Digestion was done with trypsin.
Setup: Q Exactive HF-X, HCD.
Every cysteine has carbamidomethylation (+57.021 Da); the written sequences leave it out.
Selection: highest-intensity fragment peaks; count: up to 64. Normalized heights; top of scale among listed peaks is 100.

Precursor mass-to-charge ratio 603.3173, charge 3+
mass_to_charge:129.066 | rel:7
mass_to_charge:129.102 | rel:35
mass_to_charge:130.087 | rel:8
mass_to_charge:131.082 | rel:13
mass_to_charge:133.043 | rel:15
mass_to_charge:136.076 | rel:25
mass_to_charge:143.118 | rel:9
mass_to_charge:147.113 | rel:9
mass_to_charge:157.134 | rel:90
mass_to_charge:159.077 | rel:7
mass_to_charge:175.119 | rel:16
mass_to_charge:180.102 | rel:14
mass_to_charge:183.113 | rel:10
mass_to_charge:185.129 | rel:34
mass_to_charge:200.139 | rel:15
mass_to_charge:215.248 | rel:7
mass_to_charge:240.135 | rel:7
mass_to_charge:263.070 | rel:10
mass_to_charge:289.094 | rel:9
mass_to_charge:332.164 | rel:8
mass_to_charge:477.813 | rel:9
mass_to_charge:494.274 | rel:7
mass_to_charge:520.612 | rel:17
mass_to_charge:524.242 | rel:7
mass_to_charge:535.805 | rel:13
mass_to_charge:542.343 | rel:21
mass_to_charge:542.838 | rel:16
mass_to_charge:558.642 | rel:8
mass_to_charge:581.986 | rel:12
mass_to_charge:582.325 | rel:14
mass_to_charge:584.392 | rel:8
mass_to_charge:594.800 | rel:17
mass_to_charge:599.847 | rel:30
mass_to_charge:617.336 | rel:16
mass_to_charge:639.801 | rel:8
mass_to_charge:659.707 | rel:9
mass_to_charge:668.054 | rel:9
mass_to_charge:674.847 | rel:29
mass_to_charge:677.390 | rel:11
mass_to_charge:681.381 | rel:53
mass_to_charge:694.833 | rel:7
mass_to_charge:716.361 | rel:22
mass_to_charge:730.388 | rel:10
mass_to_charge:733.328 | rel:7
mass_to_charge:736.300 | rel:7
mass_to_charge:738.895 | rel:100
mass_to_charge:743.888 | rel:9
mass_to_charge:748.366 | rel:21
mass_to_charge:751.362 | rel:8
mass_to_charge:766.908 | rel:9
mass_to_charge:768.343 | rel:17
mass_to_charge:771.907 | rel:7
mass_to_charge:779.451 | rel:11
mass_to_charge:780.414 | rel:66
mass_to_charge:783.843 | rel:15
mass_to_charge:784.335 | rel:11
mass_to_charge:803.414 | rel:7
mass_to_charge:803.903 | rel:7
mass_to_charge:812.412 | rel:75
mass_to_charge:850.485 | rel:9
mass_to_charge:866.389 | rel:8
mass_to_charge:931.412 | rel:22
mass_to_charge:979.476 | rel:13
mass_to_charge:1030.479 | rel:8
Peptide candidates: {"ALM(+15.99)DYDETLRPALRK": "99%"}
PTMs: oxidation on M3; Intensity explained: 55%; Neutral mass: 1806.930 Da; Stretches of unproven order: A1-L2, D6-E7, T8-R10, P11-R14
Interpreted peaks: 129.102 [y1-18] | 130.087 [y1-17] | 136.076 [imm Y] | 147.113 [y1] | 157.134 [a2] | 185.129 [b2] | 200.139 [y3-17(2+)] | 263.070 [int. M(+15.99)D] | 332.164 [b3] | 477.813 [y8(2+)] | 581.986 [prec-64(3+)] | 582.325 [prec-64(3+) isotope] | 584.392 [y5] | 599.847 [y10(2+)] | 681.381 [y11(2+)] | 730.388 [y12-17(2+)] | 738.895 [y12(2+)] | 780.414 [y13-64(2+)] | 803.414 [y13-18(2+)] | 803.903 [y13-17(2+)] | 812.412 [y13(2+)]
Probably mixed in: QVLDNLTM(+15.99)EK (2+, m/z 603.80): 524.242 [y4] | 751.362 [y6] | 866.389 [y7] | 979.476 [y8]